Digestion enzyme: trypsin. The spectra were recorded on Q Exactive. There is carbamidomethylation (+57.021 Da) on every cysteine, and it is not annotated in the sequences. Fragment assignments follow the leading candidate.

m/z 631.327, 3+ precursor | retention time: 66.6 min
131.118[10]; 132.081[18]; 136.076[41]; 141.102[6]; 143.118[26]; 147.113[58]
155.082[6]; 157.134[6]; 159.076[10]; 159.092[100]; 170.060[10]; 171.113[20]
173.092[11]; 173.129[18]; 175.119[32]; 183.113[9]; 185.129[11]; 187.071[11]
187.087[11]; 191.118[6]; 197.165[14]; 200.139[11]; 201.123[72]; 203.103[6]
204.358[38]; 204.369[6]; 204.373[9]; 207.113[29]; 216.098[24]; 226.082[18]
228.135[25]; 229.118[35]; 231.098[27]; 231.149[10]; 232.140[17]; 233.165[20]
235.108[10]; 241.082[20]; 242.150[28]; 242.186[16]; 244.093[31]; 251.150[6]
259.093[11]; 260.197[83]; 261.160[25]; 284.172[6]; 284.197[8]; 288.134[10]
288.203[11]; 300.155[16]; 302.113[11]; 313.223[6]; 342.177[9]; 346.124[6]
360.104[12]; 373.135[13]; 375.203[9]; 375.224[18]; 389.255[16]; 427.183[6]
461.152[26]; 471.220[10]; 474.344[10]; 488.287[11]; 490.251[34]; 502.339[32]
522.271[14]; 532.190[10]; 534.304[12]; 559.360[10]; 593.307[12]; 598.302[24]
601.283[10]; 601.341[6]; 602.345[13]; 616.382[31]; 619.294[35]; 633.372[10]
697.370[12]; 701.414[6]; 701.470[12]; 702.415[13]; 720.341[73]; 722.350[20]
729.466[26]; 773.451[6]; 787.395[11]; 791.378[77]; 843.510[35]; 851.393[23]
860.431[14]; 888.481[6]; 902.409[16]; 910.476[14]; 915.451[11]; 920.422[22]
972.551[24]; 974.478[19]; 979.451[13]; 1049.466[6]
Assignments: y1 +K = 147.113, y2 +I = 260.197, y3 +D = 375.224, y4 +D = 490.251, y5 +E = 619.294, y6 +T = 720.341, y7 +A = 791.378, y8 +E = 920.422, y9 +E = 1049.466, b2 +KL = 242.186, b3 +F = 389.255, b4 +I = 502.339, b5 +G = 559.360, b6 +G = 616.382, b7 +L = 729.466, b8 +N = 843.510, b9 +E = 972.551, y5-H2O = 601.283, y8-H2O = 902.409, a4 = 474.344, a7 = 701.470, internal-IGG = 228.135, internal-GGLN = 342.177, internal-TED = 346.124, internal-EDD = 360.104, internal-NEE = 373.135, internal-FIGG = 375.203, internal-TEDD = 461.152
Plausible peptides:
1. KLFIGGLNEEATEDDIK: very high, 99%
Modifications: none
Calculated monoisotopic mass: 1890.9575 Da
Intensity explained: 38%
Backbone bonds with an ion: 15 of 16
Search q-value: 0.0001
Neutral mass: 1890.959 Da
Stretches of unproven order: K1-L2